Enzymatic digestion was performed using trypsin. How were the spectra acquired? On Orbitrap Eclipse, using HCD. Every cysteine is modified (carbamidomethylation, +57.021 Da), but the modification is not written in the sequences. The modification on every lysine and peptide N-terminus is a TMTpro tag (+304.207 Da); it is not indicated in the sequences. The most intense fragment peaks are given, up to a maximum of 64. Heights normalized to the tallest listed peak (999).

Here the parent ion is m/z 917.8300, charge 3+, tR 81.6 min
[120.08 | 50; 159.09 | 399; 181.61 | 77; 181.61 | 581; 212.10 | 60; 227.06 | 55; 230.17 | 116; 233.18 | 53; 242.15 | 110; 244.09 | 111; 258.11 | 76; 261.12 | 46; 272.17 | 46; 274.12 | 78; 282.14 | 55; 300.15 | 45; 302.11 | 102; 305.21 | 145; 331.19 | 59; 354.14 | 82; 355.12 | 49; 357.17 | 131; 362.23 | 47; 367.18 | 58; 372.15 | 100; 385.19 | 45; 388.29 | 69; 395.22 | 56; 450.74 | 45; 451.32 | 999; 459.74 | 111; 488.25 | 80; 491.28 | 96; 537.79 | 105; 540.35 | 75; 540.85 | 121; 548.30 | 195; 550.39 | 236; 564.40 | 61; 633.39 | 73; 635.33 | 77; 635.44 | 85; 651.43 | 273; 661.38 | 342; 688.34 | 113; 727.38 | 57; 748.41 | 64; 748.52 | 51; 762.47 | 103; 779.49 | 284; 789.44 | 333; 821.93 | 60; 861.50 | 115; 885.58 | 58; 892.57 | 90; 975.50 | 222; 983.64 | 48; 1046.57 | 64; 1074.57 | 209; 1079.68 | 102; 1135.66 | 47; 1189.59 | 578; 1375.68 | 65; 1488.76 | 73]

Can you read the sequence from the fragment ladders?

Precursor m/z 917.8300, charge 3+, neutral mass 2750.468 Da.

The y ions, taken from the C-terminus, build up from water plus a proton (19.018):
y1 451.32: +432.30 = K(+304.21)
y2 550.39: +99.07 = V
y3 651.43: +101.04 = T
y4 779.49: +128.06 = Q
y5 892.57: +113.08 = L/I
y7 1135.66: +243.09 = a gap (could be D + Q, or E + N, or G + W, in either order)
Last y ion to MH+: 1615.82 = an open gap

In the b series, reading runs from the N-terminus and begins at a proton (1.007):
b1 362.23: +361.22 = G with the terminal +304.21
b2 491.28: +129.05 = E
b3 548.30: +57.02 = G
b4 661.38: +113.08 = L/I
b5 789.44: +128.06 = Q
b(n) 975.50: +186.06 = a gap (could be W, or A + D, or E + G, in either order)
b(n) 1074.57: +99.07 = V
b(n) 1189.59: +115.02 = D
b(n) 1375.68: +186.09 = W
b(n) 1488.76: +113.08 = L/I

From b 1488.76, y 1135.66 and the neutral mass: 128.06 = Q

What the steps support is GEGLQ[gap 186.06]VDWLQ[gap 243.09]LQTVK; they leave the rest open. Leu and Ile weigh the same, so both are written L.

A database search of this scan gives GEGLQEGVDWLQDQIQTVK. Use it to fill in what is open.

EG weighs 186.064, for the gap of 186.06.
DQ weighs 243.086, for the gap of 243.09.
Peptide mass: 2750.474 Da (calculated).

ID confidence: very high
Peak assignments: 159.09 (Imm-W) | 242.15 (int LQ) | 244.09 (int QD) | 258.11 (int QE) | 274.12 (int DW-CO) | 282.14 (int EGL-H2O) | 300.15 (int EGL) | 302.11 (int DW) | 305.21 (tag ion) | 357.17 (int LQD) | 362.23 (b1) | 372.15 (int QDQ) | 451.32 (y1) | 491.28 (b2) | 548.30 (b3) | 550.39 (y2) | 633.39 (a4) | 651.43 (y3) | 661.38 (b4) | 762.47 (y4-NH3) | 779.49 (y4) | 789.44 (b5) | 892.57 (y5) | 975.50 (b7) | 1046.57 (a8) | 1074.57 (b8) | 1135.66 (y7) | 1189.59 (b9) | 1375.68 (b10) | 1488.76 (b11)